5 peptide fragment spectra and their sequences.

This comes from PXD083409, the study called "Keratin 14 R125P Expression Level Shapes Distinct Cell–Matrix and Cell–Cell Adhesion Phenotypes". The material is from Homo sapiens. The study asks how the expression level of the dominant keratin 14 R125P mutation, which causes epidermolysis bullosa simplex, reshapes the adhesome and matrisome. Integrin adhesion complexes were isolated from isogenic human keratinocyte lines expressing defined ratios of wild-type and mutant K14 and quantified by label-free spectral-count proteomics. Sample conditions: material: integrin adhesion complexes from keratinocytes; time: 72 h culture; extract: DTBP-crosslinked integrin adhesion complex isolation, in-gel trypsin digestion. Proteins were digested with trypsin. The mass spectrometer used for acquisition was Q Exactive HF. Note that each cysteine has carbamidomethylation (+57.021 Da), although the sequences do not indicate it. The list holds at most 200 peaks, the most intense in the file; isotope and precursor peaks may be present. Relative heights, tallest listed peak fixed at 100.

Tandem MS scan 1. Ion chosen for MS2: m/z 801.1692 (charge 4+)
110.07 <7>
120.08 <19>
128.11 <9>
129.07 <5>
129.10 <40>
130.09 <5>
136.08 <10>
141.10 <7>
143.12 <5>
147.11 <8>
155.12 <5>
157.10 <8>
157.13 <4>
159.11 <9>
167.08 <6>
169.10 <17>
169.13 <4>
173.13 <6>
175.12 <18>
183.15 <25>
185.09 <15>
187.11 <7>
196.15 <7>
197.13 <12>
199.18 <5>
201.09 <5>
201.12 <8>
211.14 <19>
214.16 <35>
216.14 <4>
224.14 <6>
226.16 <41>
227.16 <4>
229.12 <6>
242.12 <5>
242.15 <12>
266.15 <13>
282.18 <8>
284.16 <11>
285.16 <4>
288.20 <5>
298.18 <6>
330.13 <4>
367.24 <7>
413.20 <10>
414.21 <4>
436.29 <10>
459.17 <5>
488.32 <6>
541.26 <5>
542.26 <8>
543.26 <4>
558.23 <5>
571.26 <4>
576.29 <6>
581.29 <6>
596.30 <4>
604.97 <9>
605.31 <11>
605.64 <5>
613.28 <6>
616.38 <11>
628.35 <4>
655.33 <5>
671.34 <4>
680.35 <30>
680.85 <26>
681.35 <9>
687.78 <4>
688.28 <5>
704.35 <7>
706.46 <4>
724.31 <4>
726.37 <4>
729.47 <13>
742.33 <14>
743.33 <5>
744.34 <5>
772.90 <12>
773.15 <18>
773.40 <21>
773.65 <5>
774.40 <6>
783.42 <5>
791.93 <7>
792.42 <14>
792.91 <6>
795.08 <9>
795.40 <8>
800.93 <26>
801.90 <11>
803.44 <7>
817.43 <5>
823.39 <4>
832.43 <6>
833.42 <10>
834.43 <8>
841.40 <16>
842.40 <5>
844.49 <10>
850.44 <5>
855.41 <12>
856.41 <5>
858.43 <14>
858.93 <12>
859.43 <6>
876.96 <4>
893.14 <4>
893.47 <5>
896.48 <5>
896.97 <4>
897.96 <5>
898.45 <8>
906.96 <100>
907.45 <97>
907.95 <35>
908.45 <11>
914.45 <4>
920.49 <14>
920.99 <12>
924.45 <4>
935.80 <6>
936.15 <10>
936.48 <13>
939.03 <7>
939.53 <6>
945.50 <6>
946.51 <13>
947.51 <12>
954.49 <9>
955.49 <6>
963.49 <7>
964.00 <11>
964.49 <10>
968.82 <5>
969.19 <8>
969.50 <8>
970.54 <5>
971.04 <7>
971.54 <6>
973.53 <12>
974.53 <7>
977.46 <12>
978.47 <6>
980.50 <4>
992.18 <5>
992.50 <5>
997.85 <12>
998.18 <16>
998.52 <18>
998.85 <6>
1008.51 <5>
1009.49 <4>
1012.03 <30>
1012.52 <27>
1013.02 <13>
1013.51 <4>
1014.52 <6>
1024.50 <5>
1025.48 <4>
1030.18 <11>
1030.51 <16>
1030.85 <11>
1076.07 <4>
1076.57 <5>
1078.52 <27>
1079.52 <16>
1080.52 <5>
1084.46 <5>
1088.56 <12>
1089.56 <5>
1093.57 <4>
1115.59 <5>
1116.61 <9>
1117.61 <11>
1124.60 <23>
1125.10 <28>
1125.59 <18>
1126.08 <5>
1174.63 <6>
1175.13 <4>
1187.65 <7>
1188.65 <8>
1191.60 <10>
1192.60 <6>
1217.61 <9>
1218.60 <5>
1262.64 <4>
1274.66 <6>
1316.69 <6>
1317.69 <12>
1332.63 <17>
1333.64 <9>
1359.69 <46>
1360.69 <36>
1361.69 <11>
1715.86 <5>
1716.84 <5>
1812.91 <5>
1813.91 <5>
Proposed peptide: LPSVEEAEVPKPLPPASKDEDEDIQSILR (prob. 99%)
Precursor mass error: +0.8 ppm
Cleavages seen: 24 of 28
Stretches of unproven order: P15-A16, S17-K18, S26-I27
Peak labels:
175.12: y1
183.15: a2
211.14: b2
266.15: internal-PPA
284.16: internal-PSV
285.16: internal-PSV+i
288.20: y2
298.18: b3
330.13: internal-EEA
413.20: internal-PSVE
414.21: internal-PSVE+i
436.29: internal-PKPL
459.17: internal-EEAE
488.32: y4
604.97: y16^3
605.31: y16^3+i
605.64: y16^3+2i
613.28: internal-PSVEEA
616.38: y5
655.33: b6
726.37: b7
729.47: y6
772.90: y28^4
773.15: y28^4+i
773.40: y28^4+2i
774.40: y13^2
844.49: y7
855.41: b8
856.41: b8+i
858.43: y15^2
858.93: y15^2+i
859.43: y15^2+2i
897.96: y16-18^2
898.45: y16-17^2
906.96: y16^2
907.45: y16^2+i
907.95: y16^2+2i
908.45: y16^2+3i
935.80: y25^3
954.49: b9
955.49: b9+i
963.49: y17^2
964.00: y17^2+i
968.82: y26^3
973.53: y8
974.53: y8+i
997.85: y27^3
998.18: y27^3+i
998.52: y27^3+2i
998.85: y27^3+3i
1012.03: y18^2
1012.52: y18^2+i
1013.02: y18^2+2i
1030.18: y28^3
1030.51: y28^3+i
1030.85: y28^3+2i
1076.07: y19^2
1076.57: y19^2+i
1088.56: y9
1089.56: y9+i
1115.59: y20-18^2
1124.60: y20^2
1125.10: y20^2+i
1125.59: y20^2+2i
1217.61: y10
1218.60: y10+i
1332.63: y11
1333.64: y11+i
1715.86: y15
1812.91: y16
1813.91: y16+i

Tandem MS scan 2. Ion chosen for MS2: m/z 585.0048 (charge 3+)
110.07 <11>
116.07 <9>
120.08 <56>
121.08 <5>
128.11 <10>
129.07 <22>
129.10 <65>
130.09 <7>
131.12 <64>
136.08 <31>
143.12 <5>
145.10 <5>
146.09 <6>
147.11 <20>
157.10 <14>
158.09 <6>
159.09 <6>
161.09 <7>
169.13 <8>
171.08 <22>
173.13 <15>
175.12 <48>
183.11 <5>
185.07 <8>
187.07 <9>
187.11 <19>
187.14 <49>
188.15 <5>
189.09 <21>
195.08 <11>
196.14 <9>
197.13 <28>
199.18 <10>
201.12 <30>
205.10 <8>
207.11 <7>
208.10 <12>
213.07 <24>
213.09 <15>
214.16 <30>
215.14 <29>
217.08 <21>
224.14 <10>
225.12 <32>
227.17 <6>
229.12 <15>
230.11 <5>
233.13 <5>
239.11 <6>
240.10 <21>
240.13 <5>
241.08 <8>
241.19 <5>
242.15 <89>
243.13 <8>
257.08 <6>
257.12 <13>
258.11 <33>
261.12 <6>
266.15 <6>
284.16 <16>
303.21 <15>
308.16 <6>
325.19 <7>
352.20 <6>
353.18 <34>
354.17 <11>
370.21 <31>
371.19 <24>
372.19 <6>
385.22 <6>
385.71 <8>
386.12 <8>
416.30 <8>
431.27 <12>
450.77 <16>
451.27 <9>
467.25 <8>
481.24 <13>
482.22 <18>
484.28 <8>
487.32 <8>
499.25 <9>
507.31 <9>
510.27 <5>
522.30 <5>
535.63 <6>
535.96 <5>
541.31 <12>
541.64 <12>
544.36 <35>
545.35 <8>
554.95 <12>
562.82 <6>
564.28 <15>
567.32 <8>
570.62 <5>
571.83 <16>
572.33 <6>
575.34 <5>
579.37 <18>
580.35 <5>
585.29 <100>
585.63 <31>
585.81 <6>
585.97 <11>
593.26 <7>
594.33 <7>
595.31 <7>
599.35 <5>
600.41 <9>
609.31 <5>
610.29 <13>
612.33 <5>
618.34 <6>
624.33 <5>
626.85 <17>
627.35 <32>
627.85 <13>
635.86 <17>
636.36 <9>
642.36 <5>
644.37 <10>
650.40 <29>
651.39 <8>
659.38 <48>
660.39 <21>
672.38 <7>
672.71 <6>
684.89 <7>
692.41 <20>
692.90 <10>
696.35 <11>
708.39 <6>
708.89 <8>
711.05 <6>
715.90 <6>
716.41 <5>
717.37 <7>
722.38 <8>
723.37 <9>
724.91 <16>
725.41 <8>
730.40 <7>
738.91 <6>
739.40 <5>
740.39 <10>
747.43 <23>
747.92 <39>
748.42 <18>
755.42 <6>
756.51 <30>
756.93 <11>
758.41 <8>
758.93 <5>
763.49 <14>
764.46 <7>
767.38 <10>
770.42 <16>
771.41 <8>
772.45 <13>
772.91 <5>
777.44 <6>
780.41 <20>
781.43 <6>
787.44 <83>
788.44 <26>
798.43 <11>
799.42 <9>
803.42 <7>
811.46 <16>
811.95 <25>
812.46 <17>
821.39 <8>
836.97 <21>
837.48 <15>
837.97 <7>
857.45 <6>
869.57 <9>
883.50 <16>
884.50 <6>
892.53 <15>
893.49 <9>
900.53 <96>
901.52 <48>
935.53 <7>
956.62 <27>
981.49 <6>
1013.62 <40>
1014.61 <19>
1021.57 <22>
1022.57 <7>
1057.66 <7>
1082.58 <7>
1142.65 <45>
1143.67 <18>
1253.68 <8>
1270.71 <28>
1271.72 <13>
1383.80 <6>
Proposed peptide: IQQLQEILQDLQKR (prob. 99%)
Precursor mass error: +1.8 ppm
Cleavages seen: 12 of 13
Stretches of unproven order: I1-Q2
Peak labels:
158.09: y1-17
175.12: y1
199.18: internal-IL-28
201.12: internal-DL-28
214.16: a2
215.14: internal-EI-28
224.14: b2-18
225.12: b2-17
227.17: internal-IL
229.12: internal-DL
230.11: internal-QE-28
240.10: internal-QE-18
242.15: b2
243.13: internal-EI
257.12: internal-QQ
258.11: internal-QE
303.21: y2
352.20: b3-18
353.18: b3-17
370.21: b3
371.19: internal-LQE
385.22: y6-18^2
385.71: y6-17^2
431.27: y3
450.77: y7^2
451.27: y7^2+i
484.28: internal-LQEI
499.25: internal-QLQE
507.31: y8^2
544.36: y4
562.82: y9-18^2
571.83: y9^2
594.33: b5-17
626.85: y10-18^2
627.35: y10-17^2
627.85: y10-17^2+i
635.86: y10^2
636.36: y10^2+i
642.36: y5-17
659.38: y5
660.39: y5+i
692.41: y11^2
722.38: b6-18
723.37: b6-17
740.39: b6
747.43: y12-18^2
747.92: y12-17^2
770.42: y6-17
771.41: y6-17+i
787.44: y6
788.44: y6+i
811.46: y13-18^2
811.95: y13-17^2
812.46: y13-17^2+i
883.50: y7-17
884.50: y7-17+i
900.53: y7
1013.62: y8
1014.61: y8+i
1142.65: y9
1253.68: y10-17
1270.71: y10
1271.72: y10+i
1383.80: y11

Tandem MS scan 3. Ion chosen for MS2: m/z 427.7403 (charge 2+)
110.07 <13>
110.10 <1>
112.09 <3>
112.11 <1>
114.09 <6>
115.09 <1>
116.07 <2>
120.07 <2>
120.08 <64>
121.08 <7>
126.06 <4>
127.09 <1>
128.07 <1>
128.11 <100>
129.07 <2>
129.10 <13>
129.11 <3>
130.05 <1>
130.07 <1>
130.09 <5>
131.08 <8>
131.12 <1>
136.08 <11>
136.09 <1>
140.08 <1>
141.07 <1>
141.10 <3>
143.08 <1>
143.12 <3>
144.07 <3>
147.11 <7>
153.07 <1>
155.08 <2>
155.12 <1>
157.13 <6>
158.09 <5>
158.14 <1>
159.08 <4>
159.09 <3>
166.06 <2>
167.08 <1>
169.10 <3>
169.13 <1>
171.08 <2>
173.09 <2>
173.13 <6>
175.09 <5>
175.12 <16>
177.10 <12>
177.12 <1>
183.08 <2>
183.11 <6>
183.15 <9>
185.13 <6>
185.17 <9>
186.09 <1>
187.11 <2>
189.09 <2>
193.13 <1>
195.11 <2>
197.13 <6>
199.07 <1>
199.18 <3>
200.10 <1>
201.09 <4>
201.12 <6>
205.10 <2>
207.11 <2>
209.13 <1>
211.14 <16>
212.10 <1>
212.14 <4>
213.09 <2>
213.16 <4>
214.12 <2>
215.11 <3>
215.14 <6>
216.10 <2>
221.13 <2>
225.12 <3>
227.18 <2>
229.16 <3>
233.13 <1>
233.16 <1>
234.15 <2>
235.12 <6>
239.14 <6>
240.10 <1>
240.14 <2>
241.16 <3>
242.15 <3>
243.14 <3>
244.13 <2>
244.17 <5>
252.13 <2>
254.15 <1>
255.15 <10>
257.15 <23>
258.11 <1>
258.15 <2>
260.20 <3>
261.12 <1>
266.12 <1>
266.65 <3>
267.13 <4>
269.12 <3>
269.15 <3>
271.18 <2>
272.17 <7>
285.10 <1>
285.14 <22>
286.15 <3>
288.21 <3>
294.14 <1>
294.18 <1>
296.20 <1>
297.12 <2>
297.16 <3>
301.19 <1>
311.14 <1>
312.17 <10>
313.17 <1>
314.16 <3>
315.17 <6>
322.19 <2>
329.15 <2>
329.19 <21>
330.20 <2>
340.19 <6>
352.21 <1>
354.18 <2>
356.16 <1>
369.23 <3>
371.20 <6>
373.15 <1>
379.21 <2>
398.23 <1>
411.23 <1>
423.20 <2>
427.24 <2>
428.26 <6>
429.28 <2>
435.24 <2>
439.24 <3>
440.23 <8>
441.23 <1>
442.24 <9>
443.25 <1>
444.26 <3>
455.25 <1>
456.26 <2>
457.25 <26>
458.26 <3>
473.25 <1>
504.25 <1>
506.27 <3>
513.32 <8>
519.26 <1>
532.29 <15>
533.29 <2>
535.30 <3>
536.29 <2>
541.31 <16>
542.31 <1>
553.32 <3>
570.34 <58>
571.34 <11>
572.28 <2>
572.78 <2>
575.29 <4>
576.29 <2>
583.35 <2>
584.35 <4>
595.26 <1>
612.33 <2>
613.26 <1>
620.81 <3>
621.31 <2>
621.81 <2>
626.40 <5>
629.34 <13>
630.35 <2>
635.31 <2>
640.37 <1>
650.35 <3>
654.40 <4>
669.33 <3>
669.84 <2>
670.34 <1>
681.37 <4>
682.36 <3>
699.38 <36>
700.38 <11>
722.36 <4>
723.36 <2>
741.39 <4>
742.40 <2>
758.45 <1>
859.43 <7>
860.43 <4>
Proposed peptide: LEPAATPR (prob. 90%)
Precursor mass error: +0.3 ppm
Cleavages seen: 6 of 7
Stretches of unproven order: A5-T6
Peak labels:
112.09: imm. R-17
158.09: y1-17
175.12: y1
214.12: y4-17^2
215.14: a2
225.12: b2-18
243.14: b2
255.15: y2-17
272.17: y2
340.19: b3
371.20: y7^2
444.26: y4
741.39: y7
742.40: y7+i

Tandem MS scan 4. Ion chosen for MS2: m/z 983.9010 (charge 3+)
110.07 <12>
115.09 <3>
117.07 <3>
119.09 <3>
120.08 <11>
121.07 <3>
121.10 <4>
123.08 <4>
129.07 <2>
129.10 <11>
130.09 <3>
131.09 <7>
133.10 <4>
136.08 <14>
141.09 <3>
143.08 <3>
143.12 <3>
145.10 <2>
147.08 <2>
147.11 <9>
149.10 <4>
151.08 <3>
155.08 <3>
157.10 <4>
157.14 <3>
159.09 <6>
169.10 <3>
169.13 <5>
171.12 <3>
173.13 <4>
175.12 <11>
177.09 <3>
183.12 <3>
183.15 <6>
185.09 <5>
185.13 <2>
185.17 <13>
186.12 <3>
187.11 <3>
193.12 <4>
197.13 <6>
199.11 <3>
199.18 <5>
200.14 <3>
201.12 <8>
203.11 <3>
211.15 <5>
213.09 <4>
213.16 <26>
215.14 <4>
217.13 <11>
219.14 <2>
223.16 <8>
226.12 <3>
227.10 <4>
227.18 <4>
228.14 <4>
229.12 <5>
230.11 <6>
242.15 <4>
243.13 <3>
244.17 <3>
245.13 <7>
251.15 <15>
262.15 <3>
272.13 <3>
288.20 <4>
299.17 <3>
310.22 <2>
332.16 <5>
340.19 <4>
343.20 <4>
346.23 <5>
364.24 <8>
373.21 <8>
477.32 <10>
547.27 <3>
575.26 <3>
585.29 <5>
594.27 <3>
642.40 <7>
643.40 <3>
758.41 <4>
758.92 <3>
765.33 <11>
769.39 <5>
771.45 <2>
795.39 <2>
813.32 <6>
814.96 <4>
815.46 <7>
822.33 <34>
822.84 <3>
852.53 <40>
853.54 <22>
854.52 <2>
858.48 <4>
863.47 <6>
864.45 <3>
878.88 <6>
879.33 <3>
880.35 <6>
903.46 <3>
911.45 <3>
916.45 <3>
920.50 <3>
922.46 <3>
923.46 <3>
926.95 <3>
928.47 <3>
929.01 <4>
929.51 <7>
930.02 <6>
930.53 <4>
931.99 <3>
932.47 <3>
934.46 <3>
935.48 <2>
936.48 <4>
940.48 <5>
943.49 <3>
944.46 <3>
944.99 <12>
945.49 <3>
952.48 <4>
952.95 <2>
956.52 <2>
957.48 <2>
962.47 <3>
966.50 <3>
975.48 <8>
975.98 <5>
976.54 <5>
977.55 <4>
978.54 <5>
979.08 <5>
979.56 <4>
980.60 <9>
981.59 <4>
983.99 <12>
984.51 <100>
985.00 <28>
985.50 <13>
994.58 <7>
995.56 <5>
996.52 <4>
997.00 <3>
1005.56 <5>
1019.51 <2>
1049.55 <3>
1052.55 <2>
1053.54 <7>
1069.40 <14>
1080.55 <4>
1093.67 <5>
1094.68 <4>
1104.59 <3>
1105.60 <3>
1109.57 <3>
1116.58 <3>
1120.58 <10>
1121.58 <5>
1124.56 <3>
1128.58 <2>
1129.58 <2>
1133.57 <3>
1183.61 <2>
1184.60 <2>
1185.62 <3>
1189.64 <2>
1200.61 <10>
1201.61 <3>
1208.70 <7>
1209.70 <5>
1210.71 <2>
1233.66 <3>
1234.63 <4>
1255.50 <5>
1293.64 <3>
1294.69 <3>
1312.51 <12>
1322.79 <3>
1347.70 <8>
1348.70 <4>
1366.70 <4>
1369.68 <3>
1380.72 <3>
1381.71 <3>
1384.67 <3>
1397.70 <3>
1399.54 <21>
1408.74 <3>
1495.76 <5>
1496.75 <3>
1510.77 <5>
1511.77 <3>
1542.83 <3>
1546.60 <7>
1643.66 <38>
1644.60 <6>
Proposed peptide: HLILPEKYPPPTELLDLQPLPVSALR (prob. 99%)
Precursor mass error: +2.5 ppm
Cleavages seen: 13 of 25
Stretches of unproven order: H1-L2, P5-Y8, P9-E13, P19-L20, P21-A24
Peak labels:
110.07: imm. H
136.08: imm. Y
175.12: y1
223.16: a2
251.15: b2
288.20: y2
310.22: internal-LPV
340.19: internal-LPE
343.20: b6-18^2
346.23: b3-18
364.24: b3
477.32: b4
642.40: y6
758.41: b13^2
814.96: b14^2
815.46: b14^2+i
852.53: y8
853.54: y8+i
920.50: b16-17^2
929.01: b16^2
929.51: b16^2+i
930.02: b16^2+2i
977.55: b8-17
980.60: y9
994.58: b8
1093.67: y10
1094.68: y10+i
1208.70: y11
1209.70: y11+i
1210.71: y11+2i

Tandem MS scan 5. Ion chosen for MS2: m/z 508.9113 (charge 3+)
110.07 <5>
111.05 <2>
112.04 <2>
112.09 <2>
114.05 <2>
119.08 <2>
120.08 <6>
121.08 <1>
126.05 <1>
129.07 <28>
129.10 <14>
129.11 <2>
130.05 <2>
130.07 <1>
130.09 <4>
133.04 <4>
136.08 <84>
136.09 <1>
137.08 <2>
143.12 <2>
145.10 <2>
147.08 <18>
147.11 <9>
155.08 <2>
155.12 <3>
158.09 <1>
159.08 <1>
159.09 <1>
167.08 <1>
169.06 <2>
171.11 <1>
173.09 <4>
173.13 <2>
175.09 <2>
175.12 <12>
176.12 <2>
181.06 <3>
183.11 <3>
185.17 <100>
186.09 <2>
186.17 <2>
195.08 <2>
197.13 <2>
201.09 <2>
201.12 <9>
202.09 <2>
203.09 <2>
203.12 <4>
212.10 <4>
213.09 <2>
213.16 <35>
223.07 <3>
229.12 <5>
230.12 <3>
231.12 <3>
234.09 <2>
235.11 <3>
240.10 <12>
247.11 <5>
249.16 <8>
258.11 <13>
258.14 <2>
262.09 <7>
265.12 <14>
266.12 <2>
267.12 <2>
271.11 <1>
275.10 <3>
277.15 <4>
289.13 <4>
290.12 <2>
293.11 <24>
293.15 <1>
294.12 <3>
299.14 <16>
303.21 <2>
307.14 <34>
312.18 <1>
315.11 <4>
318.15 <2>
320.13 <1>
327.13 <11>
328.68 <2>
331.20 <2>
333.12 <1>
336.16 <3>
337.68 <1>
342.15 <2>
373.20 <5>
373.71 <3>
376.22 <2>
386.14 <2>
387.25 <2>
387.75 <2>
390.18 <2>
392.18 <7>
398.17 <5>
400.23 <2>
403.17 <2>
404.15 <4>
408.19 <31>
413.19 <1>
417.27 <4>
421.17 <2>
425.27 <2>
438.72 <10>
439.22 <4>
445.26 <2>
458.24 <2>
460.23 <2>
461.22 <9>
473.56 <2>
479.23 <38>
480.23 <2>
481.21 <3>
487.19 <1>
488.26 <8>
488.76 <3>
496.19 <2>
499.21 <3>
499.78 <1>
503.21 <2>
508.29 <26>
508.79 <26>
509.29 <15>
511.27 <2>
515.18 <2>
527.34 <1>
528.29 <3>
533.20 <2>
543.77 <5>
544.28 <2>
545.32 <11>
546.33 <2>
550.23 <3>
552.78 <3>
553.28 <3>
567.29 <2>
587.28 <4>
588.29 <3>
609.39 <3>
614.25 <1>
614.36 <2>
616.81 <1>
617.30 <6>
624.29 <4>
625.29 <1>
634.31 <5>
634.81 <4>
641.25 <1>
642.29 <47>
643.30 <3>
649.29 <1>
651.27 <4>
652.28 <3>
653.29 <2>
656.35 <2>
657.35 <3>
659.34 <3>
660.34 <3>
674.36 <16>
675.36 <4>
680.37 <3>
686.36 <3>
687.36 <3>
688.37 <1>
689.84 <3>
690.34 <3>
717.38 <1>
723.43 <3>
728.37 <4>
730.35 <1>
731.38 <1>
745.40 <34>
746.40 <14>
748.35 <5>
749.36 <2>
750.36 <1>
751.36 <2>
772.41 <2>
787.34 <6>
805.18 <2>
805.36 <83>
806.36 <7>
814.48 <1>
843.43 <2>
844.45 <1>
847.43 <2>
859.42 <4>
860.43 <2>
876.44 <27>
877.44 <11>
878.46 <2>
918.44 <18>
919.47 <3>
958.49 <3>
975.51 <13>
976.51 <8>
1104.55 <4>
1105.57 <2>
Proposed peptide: EQYEAMAEKNRR (prob. 90%)
Precursor mass error: -2.0 ppm
Cleavages seen: 5 of 11
Stretches of unproven order: E1-Q2, A5-K9, N10-R11
Peak labels:
112.09: imm. R-17
129.11: imm. R
136.08: imm. Y
137.08: imm. Y+i
158.09: y1-17
175.12: y1
176.12: y1+i
230.12: a2
240.10: b2-18
258.11: b2
404.15: b3-17
421.17: b3
445.26: y3
488.26: y8^2
488.76: y8^2+i
533.20: b4-17
543.77: y9-18^2
544.28: y9-18^2+i
550.23: b4
552.78: y9^2
553.28: y9^2+i
634.31: y10^2
634.81: y10^2+i
689.84: y11-17^2
690.34: y11-17^2+i
958.49: y8-17
975.51: y8
976.51: y8+i
1104.55: y9